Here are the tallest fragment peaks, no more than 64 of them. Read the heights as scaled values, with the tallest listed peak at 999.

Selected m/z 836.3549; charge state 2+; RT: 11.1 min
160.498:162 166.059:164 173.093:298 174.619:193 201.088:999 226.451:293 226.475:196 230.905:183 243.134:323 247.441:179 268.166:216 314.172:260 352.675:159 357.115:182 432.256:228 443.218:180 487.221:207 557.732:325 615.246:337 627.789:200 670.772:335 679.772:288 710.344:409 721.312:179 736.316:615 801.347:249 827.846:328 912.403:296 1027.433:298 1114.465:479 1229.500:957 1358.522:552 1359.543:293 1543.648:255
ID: AEIEN(deam)SDSDYDREK
Confidence in the match: confident, 99%
Close rivals: none close
Molecular formula: C67H102N18O32 | Theoretical neutral mass: 1670.6908 Da | Precursor error: +2.7 ppm | Explained intensity: 69% | Observed mass: 1670.695 Da | Order not fixed by the main ion series: A1-E2, S8-D9, Y10-D11, R12-K14
Fragment annotation: y(3) +REK at 432.26 | y(5) +YD at 710.34 | y(7) +SD at 912.40 | y(8) +D at 1027.43 | y(9) +S at 1114.47 | y(9)²⁺ at 557.73 | y(10) +N(deam) at 1229.50 | y(10)²⁺ at 615.25 | y(11) +E at 1358.52 | y(11)²⁺ at 679.77 | y(12)²⁺ +I at 736.32 | b(2) +AE at 201.09 | b(3) +I at 314.17 | b(4) +E at 443.22 | y(11)-H2O²⁺ at 670.77 | a(2) at 173.09 | precursor-NH3²⁺ at 827.85 | internal EI at 243.13

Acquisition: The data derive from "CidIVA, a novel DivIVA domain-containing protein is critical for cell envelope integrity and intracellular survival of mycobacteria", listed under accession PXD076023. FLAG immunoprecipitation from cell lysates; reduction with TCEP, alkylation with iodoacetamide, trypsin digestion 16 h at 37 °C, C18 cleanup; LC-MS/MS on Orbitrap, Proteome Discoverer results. Sample details: organism: Mycobacterium smegmatis; material: cell lysate immunoprecipitate; treatment: anti-FLAG pull-down; time: 12 h growth. Digestion was done with trypsin. Run on orbitrap, fragmented with HCD.